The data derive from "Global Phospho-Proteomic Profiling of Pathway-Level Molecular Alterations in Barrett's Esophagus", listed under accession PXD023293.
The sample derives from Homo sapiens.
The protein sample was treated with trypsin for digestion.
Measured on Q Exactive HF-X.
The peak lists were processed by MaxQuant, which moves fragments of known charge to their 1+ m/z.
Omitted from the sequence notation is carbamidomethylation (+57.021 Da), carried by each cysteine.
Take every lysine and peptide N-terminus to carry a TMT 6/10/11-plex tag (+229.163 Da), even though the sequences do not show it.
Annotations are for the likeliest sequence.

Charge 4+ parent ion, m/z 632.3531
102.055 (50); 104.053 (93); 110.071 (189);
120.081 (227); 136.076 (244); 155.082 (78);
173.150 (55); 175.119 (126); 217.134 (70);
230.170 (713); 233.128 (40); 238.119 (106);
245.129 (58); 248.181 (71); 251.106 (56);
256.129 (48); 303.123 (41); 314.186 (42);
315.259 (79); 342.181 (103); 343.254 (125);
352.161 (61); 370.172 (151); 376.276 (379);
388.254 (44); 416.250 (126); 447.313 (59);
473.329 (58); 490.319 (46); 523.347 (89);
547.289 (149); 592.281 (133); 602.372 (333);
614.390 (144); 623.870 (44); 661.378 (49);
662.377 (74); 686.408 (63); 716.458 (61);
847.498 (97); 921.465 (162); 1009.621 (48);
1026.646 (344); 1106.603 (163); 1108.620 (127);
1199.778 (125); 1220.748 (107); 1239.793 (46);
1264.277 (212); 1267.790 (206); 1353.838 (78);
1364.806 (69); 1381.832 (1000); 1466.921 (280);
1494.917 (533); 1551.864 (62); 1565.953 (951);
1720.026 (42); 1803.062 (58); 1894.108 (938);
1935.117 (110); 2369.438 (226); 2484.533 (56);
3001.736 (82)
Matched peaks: {"y2 +MT": 251.11, "y5 +PPF": 592.28, "b5": 1026.65, "b7 +LQ": 1267.79, "b8 +N": 1381.83, "b9 +L": 1494.92, "b10 +A": 1565.95, "b12 +PG": 1720.03, "b14 +TN": 1935.12, "y1-H2O": 102.06, "b4-H2O++": 447.31, "b5-NH3": 1009.62, "b8-NH3": 1364.81, "b13-H2O": 1803.06, "a7": 1239.79, "a8": 1353.84, "a9": 1466.92, "int. PGT-H2O": 238.12, "int. PGT": 256.13, "int. PPF": 342.18, "int. PGTN": 370.17, "imm. M": 104.05, "imm. F": 120.08, "cleaved tag": 230.17}
Best candidate: RKPADLQNLAPGTNPPFMT
Match confidence: highly likely
Calculated mass: 2525.3830 Da; Error: +0.1 ppm; Explained intensity: 51%; Backbone bonds with an ion: 8 of 18; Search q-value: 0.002; Protein match: Chloride intracellular channel protein 6 (CLIC6, Q96NY7); Location: 513-531; Taxon: Homo sapiens